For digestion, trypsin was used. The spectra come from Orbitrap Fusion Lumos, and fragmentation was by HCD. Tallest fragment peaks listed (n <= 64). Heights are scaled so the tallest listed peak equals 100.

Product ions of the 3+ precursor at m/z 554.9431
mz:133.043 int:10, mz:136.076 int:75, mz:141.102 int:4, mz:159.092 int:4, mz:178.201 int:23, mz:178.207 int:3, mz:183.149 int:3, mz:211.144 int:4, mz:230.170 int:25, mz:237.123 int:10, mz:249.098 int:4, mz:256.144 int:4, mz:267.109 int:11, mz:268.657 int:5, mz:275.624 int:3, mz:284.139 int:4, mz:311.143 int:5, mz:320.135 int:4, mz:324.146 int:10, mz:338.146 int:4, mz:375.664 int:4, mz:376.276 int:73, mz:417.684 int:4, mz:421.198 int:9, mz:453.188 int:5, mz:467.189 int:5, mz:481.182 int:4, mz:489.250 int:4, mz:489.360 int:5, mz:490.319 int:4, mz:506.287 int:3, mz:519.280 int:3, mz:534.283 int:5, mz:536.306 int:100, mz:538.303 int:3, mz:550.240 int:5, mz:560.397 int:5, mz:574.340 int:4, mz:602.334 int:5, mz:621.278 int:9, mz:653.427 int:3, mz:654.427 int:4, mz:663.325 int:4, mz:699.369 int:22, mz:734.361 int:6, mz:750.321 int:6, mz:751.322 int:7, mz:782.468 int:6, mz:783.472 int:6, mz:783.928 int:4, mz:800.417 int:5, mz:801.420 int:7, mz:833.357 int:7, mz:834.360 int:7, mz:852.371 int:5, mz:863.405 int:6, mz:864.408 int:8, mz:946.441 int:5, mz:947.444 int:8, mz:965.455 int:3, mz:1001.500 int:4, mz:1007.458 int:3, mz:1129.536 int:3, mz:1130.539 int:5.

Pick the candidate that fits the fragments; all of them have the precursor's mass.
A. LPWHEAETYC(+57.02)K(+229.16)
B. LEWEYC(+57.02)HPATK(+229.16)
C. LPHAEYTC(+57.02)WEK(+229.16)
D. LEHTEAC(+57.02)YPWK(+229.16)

Pick A, LPWHEAETYC(+57.02)K(+229.16).

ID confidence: near certain
Peak labels: y2 = 536.306; immonium Y = 136.076; y1 = 376.276; intact tag = 230.170; y3 = 699.369; internal HE = 267.109; internal WH = 324.146; immonium C(cam) = 133.043; internal PWHEA = 621.278; internal PWH = 421.198; internal PWHEAE = 750.321; b7 = 863.405; b6 = 734.361; internal HEAE = 467.189; b8-H2O = 946.441; b4 = 534.283; internal PWHE = 550.240; y2++ = 268.657; y4 = 800.417; internal WHE = 453.188; b5 = 663.325; internal HEA-H2O = 320.135; immonium W = 159.092; internal HEA = 338.146; internal HE-H2O = 249.098; internal PW = 284.139; b2 = 211.144; internal PW-CO = 256.144; a2 = 183.149; a4 = 506.287; y2-NH3 = 519.280; y7 = 1129.536